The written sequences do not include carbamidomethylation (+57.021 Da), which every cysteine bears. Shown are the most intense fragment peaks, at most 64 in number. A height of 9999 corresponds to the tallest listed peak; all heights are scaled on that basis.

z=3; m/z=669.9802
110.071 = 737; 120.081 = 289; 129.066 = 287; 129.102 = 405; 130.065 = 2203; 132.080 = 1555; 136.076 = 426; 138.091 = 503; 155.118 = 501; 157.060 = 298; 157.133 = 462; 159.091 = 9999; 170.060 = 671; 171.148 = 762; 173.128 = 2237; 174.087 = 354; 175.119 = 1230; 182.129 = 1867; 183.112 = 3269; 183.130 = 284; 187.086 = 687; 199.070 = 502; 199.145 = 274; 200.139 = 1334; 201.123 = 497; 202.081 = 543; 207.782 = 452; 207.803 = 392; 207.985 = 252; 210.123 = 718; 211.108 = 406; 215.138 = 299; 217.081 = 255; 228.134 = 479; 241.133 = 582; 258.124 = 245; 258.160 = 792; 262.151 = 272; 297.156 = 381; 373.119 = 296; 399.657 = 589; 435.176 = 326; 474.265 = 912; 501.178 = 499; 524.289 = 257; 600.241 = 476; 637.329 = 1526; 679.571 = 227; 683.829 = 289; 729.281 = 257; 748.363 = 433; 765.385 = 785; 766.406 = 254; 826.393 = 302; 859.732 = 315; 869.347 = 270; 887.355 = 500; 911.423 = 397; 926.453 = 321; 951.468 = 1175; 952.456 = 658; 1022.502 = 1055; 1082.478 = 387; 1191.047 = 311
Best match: PCDQVESAVAWQYGIER
How sure: 99%
Formula: C87H130N24O29S; Mass error: +1.6 ppm; Bonds covered: 11 of 16; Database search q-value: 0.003; Observed mass: 2006.919 Da
Interpreted peaks:
  175.119 y1
  474.265 y4
  637.329 y5
  765.385 y6
  951.468 y7
  1022.502 y8
  373.119 b3
  501.178 b4
  600.241 b5
  729.281 b6
  887.355 b8
  748.363 y6-NH3
  869.347 b8-H2O
  136.076 Imm-Y
  159.091 Imm-W

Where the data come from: The proteins had been digested by trypsin. Instrument = Q Exactive; fragmentation = HCD.